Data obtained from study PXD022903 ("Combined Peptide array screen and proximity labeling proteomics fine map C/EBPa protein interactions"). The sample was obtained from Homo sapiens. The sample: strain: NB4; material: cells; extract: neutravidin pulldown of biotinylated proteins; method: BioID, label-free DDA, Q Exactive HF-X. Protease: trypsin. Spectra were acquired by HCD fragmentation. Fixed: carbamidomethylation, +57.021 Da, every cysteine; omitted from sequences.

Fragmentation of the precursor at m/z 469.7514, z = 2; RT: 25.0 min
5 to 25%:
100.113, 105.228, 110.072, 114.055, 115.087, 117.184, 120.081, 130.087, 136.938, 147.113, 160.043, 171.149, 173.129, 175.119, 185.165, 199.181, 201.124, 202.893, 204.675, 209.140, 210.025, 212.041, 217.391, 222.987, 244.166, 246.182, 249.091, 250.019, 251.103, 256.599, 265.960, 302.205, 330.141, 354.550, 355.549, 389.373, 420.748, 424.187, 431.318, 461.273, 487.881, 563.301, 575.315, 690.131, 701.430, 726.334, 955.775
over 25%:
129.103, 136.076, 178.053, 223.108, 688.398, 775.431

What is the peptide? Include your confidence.
  YSLNSGAVK (0.99)

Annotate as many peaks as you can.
[(129.103, "y1-18"), (130.087, "y1-17"), (136.076, "immonium Y"), (147.113, "y1"), (223.108, "a2"), (246.182, "y2"), (251.103, "b2"), (330.141, "int. NSGA"), (461.273, "y5"), (575.315, "y6"), (688.398, "y7"), (775.431, "y8")]

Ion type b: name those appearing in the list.
b2.